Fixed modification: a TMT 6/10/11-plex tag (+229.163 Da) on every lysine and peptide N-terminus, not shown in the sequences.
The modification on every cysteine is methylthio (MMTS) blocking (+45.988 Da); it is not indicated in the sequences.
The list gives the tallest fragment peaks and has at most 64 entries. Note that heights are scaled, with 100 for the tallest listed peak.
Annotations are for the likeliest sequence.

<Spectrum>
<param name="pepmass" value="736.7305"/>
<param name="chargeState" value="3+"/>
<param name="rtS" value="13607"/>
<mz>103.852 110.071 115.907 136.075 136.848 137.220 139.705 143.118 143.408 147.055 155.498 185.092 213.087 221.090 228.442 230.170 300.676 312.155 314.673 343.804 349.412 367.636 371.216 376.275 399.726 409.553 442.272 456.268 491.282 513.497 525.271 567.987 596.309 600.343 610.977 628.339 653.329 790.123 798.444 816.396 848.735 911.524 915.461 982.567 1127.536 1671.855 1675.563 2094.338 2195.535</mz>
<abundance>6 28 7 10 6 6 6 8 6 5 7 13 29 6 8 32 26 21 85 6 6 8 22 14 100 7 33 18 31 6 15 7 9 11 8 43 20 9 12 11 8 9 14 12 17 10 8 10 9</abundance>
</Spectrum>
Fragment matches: 376.275 y1; 525.271 y2; 596.309 y3; 653.329 y4; 816.396 y5; 915.461 y6; 1127.536 y8; 491.282 b3; 628.339 b4; 314.673 b4++; 371.216 b5++; 798.444 b6; 399.726 b6++; 911.524 b7; 456.268 b7++; 982.567 b8; 600.343 a4; 185.092 PD-CO internal; 213.087 PD internal; 221.090 YG internal; 312.155 VPD internal; 110.071 Imm-H; 136.075 Imm-Y; 230.170 cleaved tag
Top hit: GFGHIGIAVPDVYGACK 99%
Theoretical neutral mass: 2207.1637 Da; Error: +2.7 ppm; Backbone bonds with an ion: 13 of 16; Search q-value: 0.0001

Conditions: organism=Oryctolagus cuniculus. The study tests whether microflow LC-MS/MS can replace nanoflow LC-MS/MS for deep TMT-based proteomics, applied to rabbit left ventricular myocardium from severe daunorubicin-induced cardiomyopathy. Three daunorubicin-treated and three saline control rabbits were TMT-labelled, pooled, and analysed after 1D or 2D (high-pH fractionation) separation. Experimental condition: strain: New Zealand White; material: left ventricular myocardium; tmt channels: daunorubicin-treated and saline control, 3 animals each. The sample was digested using trypsin. Tandem mass spectra were obtained on Q Exactive by means of HCD fragmentation.